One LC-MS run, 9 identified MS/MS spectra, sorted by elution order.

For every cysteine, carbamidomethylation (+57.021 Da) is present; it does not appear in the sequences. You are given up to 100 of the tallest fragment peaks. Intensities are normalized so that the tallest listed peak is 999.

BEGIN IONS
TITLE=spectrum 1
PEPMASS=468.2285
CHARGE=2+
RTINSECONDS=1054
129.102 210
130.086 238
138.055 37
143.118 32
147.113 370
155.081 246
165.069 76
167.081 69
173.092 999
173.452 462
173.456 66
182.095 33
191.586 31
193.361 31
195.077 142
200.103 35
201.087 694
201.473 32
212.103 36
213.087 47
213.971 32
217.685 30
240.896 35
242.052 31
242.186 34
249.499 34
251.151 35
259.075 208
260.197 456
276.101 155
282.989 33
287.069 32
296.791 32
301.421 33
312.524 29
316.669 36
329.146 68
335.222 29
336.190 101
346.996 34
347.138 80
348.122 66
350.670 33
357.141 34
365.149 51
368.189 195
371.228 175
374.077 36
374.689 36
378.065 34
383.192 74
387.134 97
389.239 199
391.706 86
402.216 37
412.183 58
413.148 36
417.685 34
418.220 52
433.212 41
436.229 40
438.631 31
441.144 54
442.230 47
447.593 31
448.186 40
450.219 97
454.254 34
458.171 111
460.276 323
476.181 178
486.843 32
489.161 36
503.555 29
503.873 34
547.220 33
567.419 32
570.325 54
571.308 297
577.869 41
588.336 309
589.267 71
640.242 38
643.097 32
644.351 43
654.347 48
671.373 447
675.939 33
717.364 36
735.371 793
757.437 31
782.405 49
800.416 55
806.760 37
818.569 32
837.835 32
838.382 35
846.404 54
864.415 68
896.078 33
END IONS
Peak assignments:
129.10	y1-H2O
130.09	y1-NH3
147.11	y1
173.09	a2
200.10	internal-QA
201.09	b2
242.19	y2-H2O
260.20	y2
276.10	internal-M(+15.99)Q
329.15	internal-QAE
336.19	y6-CH4SO++
347.14	internal-M(+15.99)QA
348.12	b3
368.19	y6++
371.23	y3-H2O
389.24	y3
412.18	b4-CH4SO
436.23	precursor-CH4SO++
442.23	internal-QAEL
448.19	a4
458.17	b4-H2O
460.28	y4
476.18	b4
547.22	b5
570.33	y5-H2O
571.31	y5-NH3
588.34	y5
671.37	y6-CH4SO
717.36	y6-H2O
735.37	y6
800.42	y7-CH4SO
846.40	y7-H2O
864.42	y7
Rank 1: AEM(+15.99)QAELK
Assignment confidence: 99%
Calculated monoisotopic mass: 934.4430 Da; Mass error: -0.6 ppm

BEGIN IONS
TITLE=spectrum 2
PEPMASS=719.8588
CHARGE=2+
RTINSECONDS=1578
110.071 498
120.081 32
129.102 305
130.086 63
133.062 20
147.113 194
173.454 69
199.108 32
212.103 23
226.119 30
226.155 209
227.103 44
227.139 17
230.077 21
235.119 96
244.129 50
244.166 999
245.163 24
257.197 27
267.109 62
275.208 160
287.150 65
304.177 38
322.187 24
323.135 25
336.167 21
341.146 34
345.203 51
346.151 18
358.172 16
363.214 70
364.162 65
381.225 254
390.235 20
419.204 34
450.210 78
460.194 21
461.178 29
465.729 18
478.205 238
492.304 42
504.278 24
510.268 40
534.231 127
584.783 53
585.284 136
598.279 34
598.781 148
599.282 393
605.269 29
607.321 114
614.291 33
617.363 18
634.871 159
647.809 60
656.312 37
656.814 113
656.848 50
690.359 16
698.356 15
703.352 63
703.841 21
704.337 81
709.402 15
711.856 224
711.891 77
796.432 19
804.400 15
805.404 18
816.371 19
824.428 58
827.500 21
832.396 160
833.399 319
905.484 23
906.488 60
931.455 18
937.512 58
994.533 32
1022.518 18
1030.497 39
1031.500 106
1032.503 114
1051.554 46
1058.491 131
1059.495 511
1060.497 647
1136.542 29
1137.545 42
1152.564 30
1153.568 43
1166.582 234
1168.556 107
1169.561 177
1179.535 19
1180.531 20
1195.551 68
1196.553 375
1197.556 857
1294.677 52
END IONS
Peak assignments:
110.07	immonium H
120.08	immonium F
129.10	y1-H2O
130.09	y1-NH3
147.11	y1
226.16	y2-H2O
227.14	y2-NH3
244.17	y2
287.15	b2-NH3
304.18	b2
323.14	internal-NPE-H2O
341.15	internal-NPE
346.15	internal-PEH-H2O
363.21	y3-H2O
364.16	internal-PEH
381.23	y3
419.20	b3
478.21	internal-NPEH
510.27	y4
534.23	b4
598.28	b10++
605.27	b5
607.32	y5
703.35	y6-H2O
704.34	y6-NH3
804.40	a7
832.40	b7
905.48	y8
1030.50	a9
1058.49	b9
1195.55	b10
Rank 1: FRDDALNPEHPK
Assignment confidence: 99%
Calculated monoisotopic mass: 1437.7001 Da; Mass error: +2.1 ppm

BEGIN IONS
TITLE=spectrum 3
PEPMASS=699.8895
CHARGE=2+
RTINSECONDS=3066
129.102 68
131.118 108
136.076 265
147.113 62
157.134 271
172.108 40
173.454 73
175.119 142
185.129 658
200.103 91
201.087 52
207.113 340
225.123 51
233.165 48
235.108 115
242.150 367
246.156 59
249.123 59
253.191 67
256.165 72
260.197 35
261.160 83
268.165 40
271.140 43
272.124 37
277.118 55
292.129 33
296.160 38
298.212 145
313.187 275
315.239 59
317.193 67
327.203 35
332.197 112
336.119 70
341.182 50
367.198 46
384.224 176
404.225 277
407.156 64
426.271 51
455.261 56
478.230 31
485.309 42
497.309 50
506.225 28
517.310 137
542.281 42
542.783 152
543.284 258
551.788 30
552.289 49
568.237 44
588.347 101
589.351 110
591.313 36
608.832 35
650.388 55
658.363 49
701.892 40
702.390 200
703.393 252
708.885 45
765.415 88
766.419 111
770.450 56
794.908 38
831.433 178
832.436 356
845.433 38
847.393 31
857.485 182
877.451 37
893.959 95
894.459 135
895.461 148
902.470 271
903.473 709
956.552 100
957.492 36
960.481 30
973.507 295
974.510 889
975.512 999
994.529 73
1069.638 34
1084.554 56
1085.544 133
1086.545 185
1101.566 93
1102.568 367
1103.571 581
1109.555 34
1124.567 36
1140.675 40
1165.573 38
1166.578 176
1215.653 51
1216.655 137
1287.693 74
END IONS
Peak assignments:
157.13	a2
175.12	y1
185.13	b2
246.16	y2
271.14	internal-QAA
272.12	internal-AAE
298.21	b3
313.19	internal-AIQ
317.19	y3
384.22	internal-AIQA
404.23	y4
426.27	b4
497.31	b5
517.31	y5
542.28	y11-H2O++
588.35	y6
702.39	y7
831.43	y8
902.47	y9
973.51	y10
1101.57	y11
Rank 1: IAIQAAENAISAAR
Assignment confidence: 99%
Calculated monoisotopic mass: 1397.7627 Da; Mass error: +1.3 ppm

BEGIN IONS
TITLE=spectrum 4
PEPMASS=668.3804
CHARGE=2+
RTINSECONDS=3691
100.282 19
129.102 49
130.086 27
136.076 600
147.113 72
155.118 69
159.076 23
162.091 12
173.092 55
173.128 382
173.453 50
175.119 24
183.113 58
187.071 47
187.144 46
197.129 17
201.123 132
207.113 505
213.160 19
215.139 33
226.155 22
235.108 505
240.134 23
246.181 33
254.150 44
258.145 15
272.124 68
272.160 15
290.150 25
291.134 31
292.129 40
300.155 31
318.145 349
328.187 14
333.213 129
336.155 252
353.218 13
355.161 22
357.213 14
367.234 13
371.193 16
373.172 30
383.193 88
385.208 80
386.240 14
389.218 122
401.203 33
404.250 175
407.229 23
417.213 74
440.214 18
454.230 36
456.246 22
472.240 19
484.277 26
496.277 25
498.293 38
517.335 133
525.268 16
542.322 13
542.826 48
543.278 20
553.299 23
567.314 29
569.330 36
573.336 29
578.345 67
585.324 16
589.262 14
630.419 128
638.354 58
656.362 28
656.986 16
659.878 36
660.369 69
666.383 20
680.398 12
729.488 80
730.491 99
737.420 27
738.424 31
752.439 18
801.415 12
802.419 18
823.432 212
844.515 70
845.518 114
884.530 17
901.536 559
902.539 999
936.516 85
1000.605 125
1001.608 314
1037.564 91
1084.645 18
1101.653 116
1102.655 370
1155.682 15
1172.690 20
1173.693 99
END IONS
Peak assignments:
129.10	y1-H2O
130.09	y1-NH3
136.08	immonium Y
147.11	y1
159.08	internal-AS
173.09	internal-AT
173.13	internal-TV-CO
183.11	internal-TV-H2O
201.12	internal-TV
207.11	a2
213.16	internal-VI
235.11	b2
240.13	internal-TVG-H2O
246.18	y2
254.15	internal-ATV-H2O
258.15	internal-TVG
272.12	internal-VGD
272.16	internal-ATV
318.15	b3-H2O
328.19	internal-DVI
333.21	y3
336.16	b3
371.19	internal-VGDV
373.17	internal-TVGD
385.21	internal-GDVI
386.24	y4-H2O
404.25	y4
417.21	b4-H2O
517.34	y5
542.32	y11-H2O++
589.26	b6-H2O
630.42	y6
729.49	y7
801.42	b8-H2O
844.52	y8
901.54	y9
1000.61	y10
1101.65	y11
1172.69	y12
Rank 1: YATVGDVIIASVK
Assignment confidence: 99%
Calculated monoisotopic mass: 1334.7446 Da; Mass error: +1.3 ppm

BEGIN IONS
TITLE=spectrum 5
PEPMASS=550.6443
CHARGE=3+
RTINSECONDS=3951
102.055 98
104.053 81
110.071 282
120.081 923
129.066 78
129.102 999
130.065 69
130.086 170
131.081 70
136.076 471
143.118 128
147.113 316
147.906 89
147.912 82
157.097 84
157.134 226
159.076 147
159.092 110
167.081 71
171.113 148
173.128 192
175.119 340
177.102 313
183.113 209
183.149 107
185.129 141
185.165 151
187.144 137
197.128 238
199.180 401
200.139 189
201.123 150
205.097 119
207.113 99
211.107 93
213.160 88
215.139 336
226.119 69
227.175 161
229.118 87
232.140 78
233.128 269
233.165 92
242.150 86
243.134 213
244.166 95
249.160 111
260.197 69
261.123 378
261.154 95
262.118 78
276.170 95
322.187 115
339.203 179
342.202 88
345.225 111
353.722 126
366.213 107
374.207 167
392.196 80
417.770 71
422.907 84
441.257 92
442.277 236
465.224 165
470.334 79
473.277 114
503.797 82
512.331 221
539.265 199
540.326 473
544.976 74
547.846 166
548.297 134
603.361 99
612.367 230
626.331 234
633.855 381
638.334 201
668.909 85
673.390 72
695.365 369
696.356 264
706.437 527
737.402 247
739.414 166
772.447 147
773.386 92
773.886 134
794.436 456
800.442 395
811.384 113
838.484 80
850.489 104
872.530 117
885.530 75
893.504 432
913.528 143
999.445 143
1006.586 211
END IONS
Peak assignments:
102.06	immonium E
104.05	immonium M
110.07	immonium H
120.08	immonium F
175.12	y1
353.72	y6++
417.77	y7++
547.85	y9++
603.36	y10-H2O++
612.37	y10++
668.91	y11++
706.44	y6
Rank 1: (-17.03)-QMALELFKPHLLAR
Assignment confidence: 90%
Calculated monoisotopic mass: 1648.9123 Da; Mass error: -0.8 ppm

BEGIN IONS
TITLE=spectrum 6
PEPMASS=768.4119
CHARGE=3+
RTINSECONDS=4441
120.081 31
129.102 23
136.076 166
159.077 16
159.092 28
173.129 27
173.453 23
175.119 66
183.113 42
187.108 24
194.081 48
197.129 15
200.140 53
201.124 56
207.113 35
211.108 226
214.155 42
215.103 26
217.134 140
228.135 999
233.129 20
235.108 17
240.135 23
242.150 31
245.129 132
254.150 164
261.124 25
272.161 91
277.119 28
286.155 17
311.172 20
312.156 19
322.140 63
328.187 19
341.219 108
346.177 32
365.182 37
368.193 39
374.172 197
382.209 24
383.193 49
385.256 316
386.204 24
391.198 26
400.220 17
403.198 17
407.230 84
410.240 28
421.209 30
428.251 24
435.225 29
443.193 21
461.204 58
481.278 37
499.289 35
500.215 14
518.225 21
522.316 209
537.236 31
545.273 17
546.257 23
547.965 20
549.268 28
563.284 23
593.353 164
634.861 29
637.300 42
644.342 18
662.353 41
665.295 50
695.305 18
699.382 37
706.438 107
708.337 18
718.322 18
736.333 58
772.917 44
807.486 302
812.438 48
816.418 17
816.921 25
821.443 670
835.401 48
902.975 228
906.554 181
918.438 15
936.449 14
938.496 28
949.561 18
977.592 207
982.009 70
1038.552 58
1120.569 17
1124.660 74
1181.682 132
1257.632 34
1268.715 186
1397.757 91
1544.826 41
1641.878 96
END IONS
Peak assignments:
120.08	immonium F
136.08	immonium Y
159.08	internal-SA
173.13	internal-IS-CO
175.12	y1
183.11	internal-IS-H2O
200.14	a2
201.12	internal-IS
207.11	internal-AY-CO
211.11	b2-NH3
214.16	internal-QI-CO
217.13	internal-PF-CO
228.14	b2
233.13	internal-YP-CO
235.11	internal-AY
242.15	internal-QI
245.13	internal-PF
254.15	internal-ISA-H2O
261.12	internal-YP
272.16	internal-ISA
277.12	internal-FE
322.14	internal-SAY
341.22	b3
374.17	internal-PFE
385.26	y3
400.22	internal-QISA
410.24	b4-H2O
428.25	b4
435.23	internal-ISAY
461.20	internal-PFES
481.28	b5-H2O
499.29	b5
518.23	internal-PFESG
522.32	y4
537.24	internal-YPFE
593.35	y5
634.86	y12++
644.34	b6-H2O
662.35	b6
665.30	internal-PFESGF
699.38	y13++
706.44	y6
772.92	y14++
807.49	y7
812.44	y15-H2O++
821.44	y15++
902.98	y16++
906.55	y8
938.50	y17++
977.59	y9
982.01	y18++
1038.55	y19++
1124.66	y10
1181.68	y11
1268.72	y12
1397.76	y13
1544.83	y14
1641.88	y15
Rank 1: VQISAYPFESGFAVTLAHPLR
Assignment confidence: 99%
Calculated monoisotopic mass: 2302.2110 Da; Mass error: +1.2 ppm

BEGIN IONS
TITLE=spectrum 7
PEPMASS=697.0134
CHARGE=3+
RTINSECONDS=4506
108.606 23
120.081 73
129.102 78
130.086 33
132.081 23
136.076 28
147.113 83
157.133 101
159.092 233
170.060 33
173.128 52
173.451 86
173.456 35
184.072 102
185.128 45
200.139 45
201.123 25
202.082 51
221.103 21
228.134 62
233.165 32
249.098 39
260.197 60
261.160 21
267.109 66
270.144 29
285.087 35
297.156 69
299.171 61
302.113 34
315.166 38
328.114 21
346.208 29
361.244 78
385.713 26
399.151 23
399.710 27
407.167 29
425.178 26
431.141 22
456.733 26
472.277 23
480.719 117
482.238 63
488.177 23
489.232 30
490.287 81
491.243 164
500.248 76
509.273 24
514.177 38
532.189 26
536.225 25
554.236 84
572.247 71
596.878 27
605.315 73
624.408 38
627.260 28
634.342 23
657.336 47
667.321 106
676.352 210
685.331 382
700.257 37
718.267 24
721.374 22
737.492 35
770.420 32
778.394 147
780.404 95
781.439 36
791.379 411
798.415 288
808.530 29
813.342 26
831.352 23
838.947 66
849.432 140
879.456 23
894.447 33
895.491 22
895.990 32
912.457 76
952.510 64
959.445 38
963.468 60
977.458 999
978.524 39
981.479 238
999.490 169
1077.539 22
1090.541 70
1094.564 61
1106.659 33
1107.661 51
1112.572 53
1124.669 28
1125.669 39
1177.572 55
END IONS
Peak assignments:
120.08	immonium F
129.10	y1-H2O
130.09	y1-NH3
147.11	y1
159.09	immonium W
173.13	internal-SI-CO
184.07	internal-NS-H2O
200.14	internal-LN-CO
201.12	internal-SI
202.08	internal-NS
228.13	internal-LN
233.17	internal-FL-CO
249.10	b2-H2O
260.20	y2
261.16	internal-FL
267.11	b2
297.16	internal-LNS-H2O
302.11	internal-WD
315.17	internal-LNS
361.24	y3
399.71	b7++
407.17	b4-H2O
425.18	b4
431.14	internal-DADE
456.73	b8++
472.28	y4-H2O
480.72	y8-NH3++
488.18	internal-WDAD
489.23	y8++
490.29	y4
491.24	b9-H2O++
500.25	b9++
554.24	b5-H2O
572.25	b5
605.32	y5
657.34	a6
667.32	b6-H2O
676.35	y6
685.33	b6
770.42	a7
780.40	b7-H2O
791.38	y7
798.42	b7
894.45	b8-H2O
912.46	b8
959.45	y8-H2O
977.46	y8
981.48	b9-H2O
999.49	b9
1090.54	y9
1094.56	b10-H2O
1112.57	b10
1177.57	y10
Rank 1: EHGTFLLNSIWDADETIK
Assignment confidence: 99%
Calculated monoisotopic mass: 2088.0164 Da; Mass error: +0.9 ppm

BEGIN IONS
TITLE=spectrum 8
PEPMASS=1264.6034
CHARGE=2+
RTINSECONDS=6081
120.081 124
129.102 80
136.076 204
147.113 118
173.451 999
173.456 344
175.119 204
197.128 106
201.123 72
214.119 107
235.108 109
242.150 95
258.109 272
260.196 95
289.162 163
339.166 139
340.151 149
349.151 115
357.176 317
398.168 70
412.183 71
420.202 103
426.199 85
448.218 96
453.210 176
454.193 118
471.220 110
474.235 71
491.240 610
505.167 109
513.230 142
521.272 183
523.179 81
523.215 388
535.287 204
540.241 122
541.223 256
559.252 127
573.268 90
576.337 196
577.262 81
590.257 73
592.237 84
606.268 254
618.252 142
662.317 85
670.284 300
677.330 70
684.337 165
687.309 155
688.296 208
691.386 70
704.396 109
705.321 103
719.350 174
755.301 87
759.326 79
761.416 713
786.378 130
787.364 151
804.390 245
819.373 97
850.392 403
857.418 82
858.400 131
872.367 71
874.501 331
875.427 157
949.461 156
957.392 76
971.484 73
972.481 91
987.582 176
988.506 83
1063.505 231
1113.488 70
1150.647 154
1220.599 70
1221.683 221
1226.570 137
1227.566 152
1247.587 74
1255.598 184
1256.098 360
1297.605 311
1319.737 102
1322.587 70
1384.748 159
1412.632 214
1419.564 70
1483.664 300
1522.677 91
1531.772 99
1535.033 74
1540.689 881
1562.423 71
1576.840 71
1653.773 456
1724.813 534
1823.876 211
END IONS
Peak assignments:
120.08	immonium F
136.08	immonium Y
175.12	y1
214.12	internal-VN
235.11	internal-SF
242.15	internal-ALG
258.11	b2
289.16	y2
339.17	b3-H2O
340.15	b3-NH3
349.15	internal-NSF
357.18	b3
420.20	y3
448.22	internal-VNSF
453.21	b4-H2O
454.19	b4-NH3
471.22	b4
491.24	y4
540.24	b5-H2O
541.22	b5-NH3
606.27	y5
677.33	a6
687.31	b6-H2O
688.30	b6-NH3
705.32	b6
719.35	y6
786.38	b7-H2O
787.36	b7-NH3
804.39	b7
850.39	y7
857.42	b8-H2O
858.40	b8-NH3
875.43	b8
949.46	y8
971.48	b9-NH3
988.51	b9
1063.51	y9
1226.57	y10
1227.57	y10 iso1
1255.60	precursor-H2O++
1256.10	precursor-NH3++
1297.61	y11
1412.63	y12
1483.66	y13
1522.68	y14-H2O
1540.69	y14
1653.77	y15
1724.81	y16
1823.88	y17
Rank 1: QEVNSFVALGADAYNVMLDAMNR
Assignment confidence: 99%
Calculated monoisotopic mass: 2527.1835 Da; Mass error: +3.4 ppm

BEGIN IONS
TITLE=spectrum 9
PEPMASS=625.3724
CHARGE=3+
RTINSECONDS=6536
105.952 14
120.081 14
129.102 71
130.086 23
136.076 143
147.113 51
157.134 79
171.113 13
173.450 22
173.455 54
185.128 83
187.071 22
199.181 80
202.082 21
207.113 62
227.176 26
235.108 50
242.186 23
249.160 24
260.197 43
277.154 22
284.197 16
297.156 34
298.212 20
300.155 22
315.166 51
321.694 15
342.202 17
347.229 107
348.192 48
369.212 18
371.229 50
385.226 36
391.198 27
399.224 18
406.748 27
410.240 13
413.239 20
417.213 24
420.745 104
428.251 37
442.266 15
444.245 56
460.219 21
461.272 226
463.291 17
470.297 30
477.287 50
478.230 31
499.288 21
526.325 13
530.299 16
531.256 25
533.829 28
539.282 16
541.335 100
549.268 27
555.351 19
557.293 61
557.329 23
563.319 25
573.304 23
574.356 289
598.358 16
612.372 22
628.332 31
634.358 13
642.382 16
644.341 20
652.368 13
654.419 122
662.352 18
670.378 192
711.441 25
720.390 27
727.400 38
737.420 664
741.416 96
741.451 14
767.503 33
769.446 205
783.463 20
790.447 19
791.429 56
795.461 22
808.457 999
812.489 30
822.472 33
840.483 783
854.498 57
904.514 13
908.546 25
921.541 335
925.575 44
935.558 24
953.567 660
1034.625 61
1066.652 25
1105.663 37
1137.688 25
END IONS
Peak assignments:
129.10	y1-H2O
130.09	y1-NH3
136.08	immonium Y
147.11	y1
157.13	internal-AL-CO
171.11	internal-VA
185.13	internal-AL
187.07	b2
199.18	internal-LI-CO
202.08	internal-NS
207.11	internal-AY-CO
227.18	internal-LI
235.11	internal-AY
242.19	y2-H2O
249.16	internal-YL-CO
260.20	y2
277.15	internal-YL
284.20	internal-IVA
297.16	internal-LNS-H2O
298.21	internal-ALI
300.16	b3
315.17	internal-LNS
342.20	internal-EIV
347.23	y3
348.19	internal-IAY
369.21	y6++
371.23	internal-EIK
385.23	b7++
391.20	internal-YLN
410.24	b4-H2O
413.24	internal-EIVA
420.75	b8++
428.25	b4
444.25	y4-NH3
461.27	y4
470.30	internal-KEIV
477.29	b9++
478.23	internal-YLNS
533.83	b10++
539.28	b5-H2O
557.29	b5
557.33	y5-NH3
574.36	y5
642.38	a6
652.37	b6-H2O
670.38	b6
720.39	y6-NH3
737.42	y6
741.45	a7
769.45	b7
790.45	y7-H2O
791.43	y7-NH3
808.46	y7
812.49	a8
822.47	b8-H2O
840.48	b8
904.51	y8-NH3
921.54	y8
925.58	a9
935.56	b9-H2O
953.57	b9
1034.63	y9
1066.65	b10
1105.66	y10
1137.69	b11
Rank 1: GEIKEIVALIAYLNSLK
Assignment confidence: 99%
Calculated monoisotopic mass: 1873.0925 Da; Mass error: +1.6 ppm

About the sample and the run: Organisms in this study: Sulfurospirillum multivorans and Sulfurospirillum cavolei NBRC 109482. Experimental condition: material: cells; extract: crude extract, short SDS gel cleanup. Cleavage enzyme: trypsin. MS instrument: Orbitrap Fusion | fragmentation: HCD.